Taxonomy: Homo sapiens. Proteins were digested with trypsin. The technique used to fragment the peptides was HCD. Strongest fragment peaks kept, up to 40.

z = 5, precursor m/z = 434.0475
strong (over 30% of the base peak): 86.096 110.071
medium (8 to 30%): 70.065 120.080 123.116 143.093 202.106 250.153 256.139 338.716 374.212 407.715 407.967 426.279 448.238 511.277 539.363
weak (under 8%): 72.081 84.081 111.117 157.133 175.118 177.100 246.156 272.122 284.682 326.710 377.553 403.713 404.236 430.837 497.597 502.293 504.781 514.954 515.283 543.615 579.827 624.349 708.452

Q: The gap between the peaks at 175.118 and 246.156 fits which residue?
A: gap=71.038; residue=alanine (A); residue mass=71.037

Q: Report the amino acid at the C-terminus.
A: Arginine, i.e. R.

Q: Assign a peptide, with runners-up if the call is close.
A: RVGLIHMLTHLAEALHQAR - high, 99%

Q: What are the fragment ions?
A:
  175.118 y1+
  246.156 y2+
  374.212 y3+
  256.139 y4++
  624.349 y5+
  448.238 y8++
  504.781 y9++
  497.597 y13+++
  426.279 b4+
  539.363 b5+
  338.716 b6++
  404.236 b7++
  579.827 b10++
  514.954 b14+++
  403.713 y7-H2O++
  502.293 b9-H2O++
  272.122 int. AEA
  72.081 imm. V
  86.096 imm. L/I
  110.071 imm. H
  515.283 b14+++ iso1

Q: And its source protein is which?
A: Chitinase domain-containing protein 1 (CHID1, Q9BWS9), residues 202 to 220.

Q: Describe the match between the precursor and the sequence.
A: Theoretical m/z = 434.0474, thus error = +0.3 ppm.

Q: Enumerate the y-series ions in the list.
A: y1, y2, y3, y4, y5, y8, y9 and y13.

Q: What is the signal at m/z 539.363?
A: Identity of m/z 539.363: b5+ - the first 5 residues (RVGLI), charge 1+.